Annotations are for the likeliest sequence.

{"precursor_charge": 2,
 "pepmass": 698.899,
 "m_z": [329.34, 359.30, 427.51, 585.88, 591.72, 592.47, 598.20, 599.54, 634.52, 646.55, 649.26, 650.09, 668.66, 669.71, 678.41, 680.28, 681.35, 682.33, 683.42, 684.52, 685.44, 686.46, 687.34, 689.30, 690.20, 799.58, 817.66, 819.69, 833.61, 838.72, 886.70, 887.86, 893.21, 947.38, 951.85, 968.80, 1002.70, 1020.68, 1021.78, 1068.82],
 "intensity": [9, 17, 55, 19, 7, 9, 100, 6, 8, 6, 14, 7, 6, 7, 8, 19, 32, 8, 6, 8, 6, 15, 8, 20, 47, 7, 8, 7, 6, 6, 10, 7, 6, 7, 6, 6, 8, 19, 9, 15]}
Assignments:
* 329.34 = y3
* 427.51 = y8++
* 968.80 = y9
* 598.20 = y11++
* 686.46 = b7
* 799.58 = b8
* 1068.82 = b10
* 646.55 = y12-H2O++
* 690.20 = parent-H2O++
* 687.34 = b7 isotope
Shortlist:
#1 SDILDAALLRPGR, probability 85%
PTMs: none
Molecular formula: C60H105N19O19
Share of listed intensity explained: 47%
Bond coverage: 6 of 12

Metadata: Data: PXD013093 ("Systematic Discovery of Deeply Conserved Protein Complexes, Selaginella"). Species: Selaginella moellendorffii. Recorded for this sample: run type: fraction series; material: green tissue; extract: native protein extract, size exclusion chromatography; fraction: SEC fraction 06. The proteins had been digested by trypsin. Instrument = Orbitrap Fusion Lumos. Fragment m/z values are accurate only to about 0.5.